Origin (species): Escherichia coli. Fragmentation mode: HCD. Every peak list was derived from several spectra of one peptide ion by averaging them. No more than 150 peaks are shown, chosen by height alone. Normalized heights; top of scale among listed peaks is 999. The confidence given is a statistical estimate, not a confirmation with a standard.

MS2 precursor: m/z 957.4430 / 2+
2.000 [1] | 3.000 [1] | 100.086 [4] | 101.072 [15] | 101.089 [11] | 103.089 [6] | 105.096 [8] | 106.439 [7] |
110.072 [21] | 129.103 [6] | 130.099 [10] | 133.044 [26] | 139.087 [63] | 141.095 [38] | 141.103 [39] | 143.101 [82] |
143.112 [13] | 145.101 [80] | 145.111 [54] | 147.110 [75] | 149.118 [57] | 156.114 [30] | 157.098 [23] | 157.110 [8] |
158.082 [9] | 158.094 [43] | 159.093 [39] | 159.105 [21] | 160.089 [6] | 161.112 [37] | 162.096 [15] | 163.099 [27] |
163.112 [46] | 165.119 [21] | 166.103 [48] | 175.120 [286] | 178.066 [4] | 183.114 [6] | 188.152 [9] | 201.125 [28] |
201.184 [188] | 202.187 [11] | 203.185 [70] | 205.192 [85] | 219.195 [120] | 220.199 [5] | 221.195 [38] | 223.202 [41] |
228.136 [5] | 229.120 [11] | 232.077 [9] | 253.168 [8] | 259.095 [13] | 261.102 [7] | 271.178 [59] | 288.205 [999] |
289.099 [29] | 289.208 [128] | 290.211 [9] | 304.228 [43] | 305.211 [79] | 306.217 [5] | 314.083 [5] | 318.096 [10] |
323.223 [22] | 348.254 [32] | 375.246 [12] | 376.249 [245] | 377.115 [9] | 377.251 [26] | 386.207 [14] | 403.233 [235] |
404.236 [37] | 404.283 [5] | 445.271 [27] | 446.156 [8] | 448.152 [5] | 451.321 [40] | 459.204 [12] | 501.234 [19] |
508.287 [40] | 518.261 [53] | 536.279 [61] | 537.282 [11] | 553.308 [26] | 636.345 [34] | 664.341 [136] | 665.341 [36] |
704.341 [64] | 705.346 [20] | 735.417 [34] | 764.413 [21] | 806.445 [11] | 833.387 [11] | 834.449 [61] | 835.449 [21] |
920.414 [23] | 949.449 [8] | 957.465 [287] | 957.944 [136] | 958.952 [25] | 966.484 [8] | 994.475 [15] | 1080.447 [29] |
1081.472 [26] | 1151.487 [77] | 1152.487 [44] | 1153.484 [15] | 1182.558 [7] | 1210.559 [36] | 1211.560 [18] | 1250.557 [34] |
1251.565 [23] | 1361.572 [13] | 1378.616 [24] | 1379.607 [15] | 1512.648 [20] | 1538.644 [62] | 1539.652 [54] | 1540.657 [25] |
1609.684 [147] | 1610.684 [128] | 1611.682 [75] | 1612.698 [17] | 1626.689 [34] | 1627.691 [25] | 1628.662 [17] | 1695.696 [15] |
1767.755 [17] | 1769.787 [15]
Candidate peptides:
1. [iTRAQ8plex]-AC[Carbamidomethyl]QVAC[Carbamidomethyl]SEWN[Deamidated]DIR (99%)
Chemical formula: C72[13C]7H124N23[15N]O27S2
Intensity explained: 57%
Matched peaks: 101.07 imm(Q), 133.04 imm(C(cam)), 157.11 y1-H2O, 158.09 y1-NH3, 159.09 imm(W), 175.12 y1, 201.13 DI-CO internal, 228.14 QV internal, 229.12 DI internal, 232.08 AC[Carbamidomethyl] internal, 261.10 C[Carbamidomethyl]Q-CO internal, 271.18 y2-NH3, 288.21 y2, 289.10 C[Carbamidomethyl]Q internal, 289.21 y2 M+1, 290.21 y2 M+2, 305.21 tag ion, 306.22 tag ion M+1, 348.25 a1, 376.25 b1, 377.12 C[Carbamidomethyl]SE internal, 377.25 b1 M+1, 386.21 y3-NH3, 403.23 y3, 404.24 y3 M+1, 448.15 AC[Carbamidomethyl]SE internal, 459.20 C[Carbamidomethyl]QVA internal, 501.23 y4-NH3, 508.29 a2, 518.26 y4, 536.28 b2, 537.28 b2 M+1, 636.35 a3, 664.34 b3, 665.34 b3 M+1, 704.34 y5, 705.35 y5 M+1, 806.45 a5, 833.39 y6, 834.45 b5, 835.45 b5 M+1, 920.41 y7, 966.48 a6, 994.48 b6, 1080.45 y8, 1151.49 y9, 1152.49 y9 M+1, 1153.48 y9 M+2, 1182.56 a8, 1210.56 b8, 1211.56 b8 M+1, 1250.56 y10, 1251.57 y10 M+1, 1378.62 y11, 1379.61 y11 M+1, 1538.64 y12, 1539.65 y12 M+1, 1540.66 y12 M+2, 1626.69 b11, 1627.69 b11 M+1